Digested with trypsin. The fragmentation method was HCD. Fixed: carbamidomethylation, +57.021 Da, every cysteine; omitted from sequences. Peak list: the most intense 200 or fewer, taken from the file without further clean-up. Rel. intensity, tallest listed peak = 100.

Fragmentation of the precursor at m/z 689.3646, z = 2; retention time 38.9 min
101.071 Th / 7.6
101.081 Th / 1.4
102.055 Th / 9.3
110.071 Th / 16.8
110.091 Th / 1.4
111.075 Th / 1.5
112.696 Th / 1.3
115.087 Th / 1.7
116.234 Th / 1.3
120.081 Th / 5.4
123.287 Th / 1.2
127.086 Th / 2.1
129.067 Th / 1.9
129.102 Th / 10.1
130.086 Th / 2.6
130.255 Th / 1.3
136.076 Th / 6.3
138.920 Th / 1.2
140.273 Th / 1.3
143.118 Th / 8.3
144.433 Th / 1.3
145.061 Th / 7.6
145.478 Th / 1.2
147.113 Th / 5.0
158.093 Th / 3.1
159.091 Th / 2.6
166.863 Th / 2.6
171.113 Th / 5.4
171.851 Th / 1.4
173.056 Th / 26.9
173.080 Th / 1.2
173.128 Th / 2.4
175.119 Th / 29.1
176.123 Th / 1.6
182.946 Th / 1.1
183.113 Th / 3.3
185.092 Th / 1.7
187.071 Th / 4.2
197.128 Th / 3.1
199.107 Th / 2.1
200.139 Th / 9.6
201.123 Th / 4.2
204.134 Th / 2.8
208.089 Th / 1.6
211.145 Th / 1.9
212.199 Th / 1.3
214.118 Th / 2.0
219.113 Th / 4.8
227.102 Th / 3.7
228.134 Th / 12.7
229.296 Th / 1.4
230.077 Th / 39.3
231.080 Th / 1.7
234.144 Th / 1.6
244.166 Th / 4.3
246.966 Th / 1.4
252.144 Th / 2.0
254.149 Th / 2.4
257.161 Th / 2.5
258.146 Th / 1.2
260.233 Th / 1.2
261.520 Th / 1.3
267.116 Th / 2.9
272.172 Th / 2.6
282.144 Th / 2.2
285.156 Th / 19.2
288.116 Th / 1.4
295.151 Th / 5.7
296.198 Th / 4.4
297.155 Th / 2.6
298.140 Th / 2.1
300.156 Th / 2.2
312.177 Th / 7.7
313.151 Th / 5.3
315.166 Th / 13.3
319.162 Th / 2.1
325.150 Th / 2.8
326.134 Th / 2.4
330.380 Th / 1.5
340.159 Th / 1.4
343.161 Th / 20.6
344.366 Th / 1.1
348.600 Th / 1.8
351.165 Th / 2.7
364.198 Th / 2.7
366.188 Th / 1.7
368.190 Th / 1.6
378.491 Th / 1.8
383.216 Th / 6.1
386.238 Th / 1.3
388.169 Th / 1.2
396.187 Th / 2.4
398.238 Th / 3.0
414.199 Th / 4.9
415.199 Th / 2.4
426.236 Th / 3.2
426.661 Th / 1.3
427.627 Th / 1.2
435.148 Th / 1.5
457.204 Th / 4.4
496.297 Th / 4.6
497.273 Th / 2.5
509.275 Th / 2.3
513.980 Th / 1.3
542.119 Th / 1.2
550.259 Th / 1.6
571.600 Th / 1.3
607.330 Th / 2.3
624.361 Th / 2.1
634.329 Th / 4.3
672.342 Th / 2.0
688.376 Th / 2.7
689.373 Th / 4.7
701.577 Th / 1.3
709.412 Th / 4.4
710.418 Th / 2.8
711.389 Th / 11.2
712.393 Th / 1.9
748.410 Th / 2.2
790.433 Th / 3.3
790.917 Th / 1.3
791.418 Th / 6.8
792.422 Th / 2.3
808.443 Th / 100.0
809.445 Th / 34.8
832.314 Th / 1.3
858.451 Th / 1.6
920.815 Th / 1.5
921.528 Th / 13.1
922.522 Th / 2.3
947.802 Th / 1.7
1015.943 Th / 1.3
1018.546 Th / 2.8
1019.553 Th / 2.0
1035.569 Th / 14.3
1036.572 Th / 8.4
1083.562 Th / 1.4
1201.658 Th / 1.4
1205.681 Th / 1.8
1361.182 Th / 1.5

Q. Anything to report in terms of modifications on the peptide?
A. Yes, it is modified: carbamylation on the N-terminus.

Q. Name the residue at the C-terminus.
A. Arginine, R.

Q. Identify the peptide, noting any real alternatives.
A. [Carbamyl]-EGLNLPSQLAHR, 0.99

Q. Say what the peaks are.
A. 808.443 (y7); 230.077 (b2); 809.445 (y7 iso1); 175.119 (y1); 173.056 (b1); 343.161 (b3); 285.156 (int. GLN); 110.071 (H immonium); 1035.569 (y9); 315.166 (a3); 921.528 (y8); 228.134 (int. LN); 711.389 (y6); 200.139 (int. LN-28); 102.055 (E immonium); 1036.572 (y9 iso1); 143.118 (int. GL-28); 312.177 (y2); 145.061 (a1); 101.071 (Q immonium); 791.418 (y7-17); 383.216 (y3); 295.151 (y2-17); 171.113 (int. GL); 313.151 (int. PSQ); 496.297 (y4); 457.204 (b4); 634.329 (int. PSQLAH); 790.433 (y7-18); 426.236 (int. LPSQ); 158.093 (y1-17); 398.238 (int. GLNL); 1018.546 (y9-17); 325.150 (b3-18); 497.273 (int. PSQLA); 792.422 (y7-17 iso1); 607.330 (y5-17); 624.361 (y5); 1019.553 (y9-17 iso1); 712.393 (y6 iso1); 211.145 (int. LP); 1205.681 (y11); 231.080 (b2 iso1); 185.092 (int. PS); 366.188 (y3-17); 176.123 (y1 iso1); 111.075 (H immonium iso1)

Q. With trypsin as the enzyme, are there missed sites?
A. No site was missed.

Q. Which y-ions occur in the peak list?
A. y1, y2, y3, y4, y5, y6, y7, y8, y9 and y11.